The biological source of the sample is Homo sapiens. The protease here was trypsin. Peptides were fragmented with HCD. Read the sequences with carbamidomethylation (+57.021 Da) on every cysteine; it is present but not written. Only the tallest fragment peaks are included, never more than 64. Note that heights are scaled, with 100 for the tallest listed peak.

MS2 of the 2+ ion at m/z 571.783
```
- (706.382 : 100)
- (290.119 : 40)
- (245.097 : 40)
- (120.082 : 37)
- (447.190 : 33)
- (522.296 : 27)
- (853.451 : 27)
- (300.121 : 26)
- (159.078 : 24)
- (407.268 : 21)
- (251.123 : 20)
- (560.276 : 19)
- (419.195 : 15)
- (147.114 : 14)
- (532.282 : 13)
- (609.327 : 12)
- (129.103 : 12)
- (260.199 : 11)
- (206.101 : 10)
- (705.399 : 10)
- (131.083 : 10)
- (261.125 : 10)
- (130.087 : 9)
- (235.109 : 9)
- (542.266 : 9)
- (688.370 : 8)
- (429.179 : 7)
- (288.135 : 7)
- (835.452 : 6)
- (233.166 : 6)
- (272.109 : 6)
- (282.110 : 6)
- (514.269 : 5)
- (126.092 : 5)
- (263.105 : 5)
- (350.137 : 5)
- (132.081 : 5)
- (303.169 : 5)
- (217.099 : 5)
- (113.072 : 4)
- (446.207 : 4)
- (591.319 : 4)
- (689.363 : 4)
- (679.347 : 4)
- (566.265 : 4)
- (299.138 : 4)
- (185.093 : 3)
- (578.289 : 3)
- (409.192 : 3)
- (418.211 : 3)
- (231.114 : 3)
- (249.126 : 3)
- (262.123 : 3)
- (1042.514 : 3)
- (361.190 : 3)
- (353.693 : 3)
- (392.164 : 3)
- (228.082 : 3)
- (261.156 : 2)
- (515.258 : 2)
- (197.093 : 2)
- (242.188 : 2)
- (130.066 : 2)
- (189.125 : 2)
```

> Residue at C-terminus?
That is lysine (K).

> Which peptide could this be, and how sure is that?
TGMFPSN[+0.9840]FIK, probability 99%

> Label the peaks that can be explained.
147.114 y1, 260.199 y2, 407.268 y3, 522.296 y4, 609.327 y5, 706.382 y6, 353.693 y6++, 853.451 y7, 159.078 b2, 290.119 b3, 129.103 y1-H2O, 130.087 y1-NH3, 242.188 y2-H2O, 591.319 y5-H2O, 688.370 y6-H2O, 272.109 b3-H2O, 131.083 a2, 262.123 a3, 185.093 int PS, 235.109 int N[+0.9840]F-CO, 263.105 int N[+0.9840]F, 282.110 int PSN[+0.9840]-H2O, 300.121 int PSN[+0.9840], 350.137 int SN[+0.9840]F, 447.190 int FPSN[+0.9840], 560.276 int PSN[+0.9840]FI, 120.082 Imm-F

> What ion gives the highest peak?
At m/z 706.382: y6, corresponding to the last 6 residues (PSNFIK), charge 1+.

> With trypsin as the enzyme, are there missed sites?
Zero.